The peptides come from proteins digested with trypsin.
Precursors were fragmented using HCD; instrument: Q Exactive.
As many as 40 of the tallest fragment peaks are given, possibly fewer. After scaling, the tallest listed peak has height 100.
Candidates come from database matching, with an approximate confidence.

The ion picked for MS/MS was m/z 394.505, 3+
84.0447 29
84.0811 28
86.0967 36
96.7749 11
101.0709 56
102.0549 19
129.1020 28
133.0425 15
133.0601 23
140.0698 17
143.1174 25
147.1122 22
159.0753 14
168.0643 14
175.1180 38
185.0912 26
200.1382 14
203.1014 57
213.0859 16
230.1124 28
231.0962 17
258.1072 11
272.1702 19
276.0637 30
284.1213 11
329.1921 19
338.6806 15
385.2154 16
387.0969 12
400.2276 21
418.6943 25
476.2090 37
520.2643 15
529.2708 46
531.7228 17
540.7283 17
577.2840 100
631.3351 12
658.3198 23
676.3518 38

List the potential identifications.
* TEDC(+57.02)VGC(+57.02)K(+57.02)R	probable, 90%

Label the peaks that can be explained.
m/z 84.0447: Imm-E-H2O
m/z 102.0549: Imm-E
m/z 133.0425: Imm-C(cam)
m/z 175.1180: y1
m/z 203.1014: a2
m/z 213.0859: b2-H2O
m/z 231.0962: b2
m/z 338.6806: y5^2
m/z 418.6943: y6^2
m/z 476.2090: y7^2
m/z 520.2643: y3
m/z 531.7228: y8-H2O^2
m/z 540.7283: y8^2
m/z 577.2840: y4
m/z 676.3518: y5

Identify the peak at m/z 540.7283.
m/z 540.7283 is assigned as y8^2, that is, the last 8 residues (EDCVGCKR), charge 2+.

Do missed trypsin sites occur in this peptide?
Zero.

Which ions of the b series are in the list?
b2.

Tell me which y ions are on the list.
y1, y3, y4, y5, y6, y7 and y8.